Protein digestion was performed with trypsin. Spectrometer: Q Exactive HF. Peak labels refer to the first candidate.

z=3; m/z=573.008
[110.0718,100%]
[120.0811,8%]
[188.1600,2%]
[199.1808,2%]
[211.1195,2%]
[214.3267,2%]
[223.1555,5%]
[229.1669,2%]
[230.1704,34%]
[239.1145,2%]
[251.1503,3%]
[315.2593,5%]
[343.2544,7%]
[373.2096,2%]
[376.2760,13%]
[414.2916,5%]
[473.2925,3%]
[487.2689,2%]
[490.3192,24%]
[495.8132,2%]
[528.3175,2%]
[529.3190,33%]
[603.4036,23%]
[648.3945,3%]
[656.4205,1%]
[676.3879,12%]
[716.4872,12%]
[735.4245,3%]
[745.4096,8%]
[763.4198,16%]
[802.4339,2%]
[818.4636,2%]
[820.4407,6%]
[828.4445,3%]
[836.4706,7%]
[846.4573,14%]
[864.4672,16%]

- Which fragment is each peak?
  110.0718 → immonium H
120.0811 → immonium F
211.1195 → internal TH-28
223.1555 → internal HL-28
230.1704 → tag ion
239.1145 → internal TH
251.1503 → internal HL
315.2593 → a1
343.2544 → b1
376.2760 → y1
414.2916 → b2
473.2925 → y2-17
490.3192 → y2
529.3190 → b3
603.4036 → y3
648.3945 → a4
676.3879 → b4
716.4872 → y4
735.4245 → a5
745.4096 → b5-18
763.4198 → b5
836.4706 → a6
846.4573 → b6-18
864.4672 → b6

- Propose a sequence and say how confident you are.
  {"(tmt)-IADFSTHLINK(tmt)": 0.99}

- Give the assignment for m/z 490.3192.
  The ion at m/z 490.3192 is y2, corresponding to the last 2 residues (NK), charge 1+.

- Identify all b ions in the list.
  b1, b2, b3, b4, b5 and b6.

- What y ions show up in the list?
  y1, y2, y3 and y4.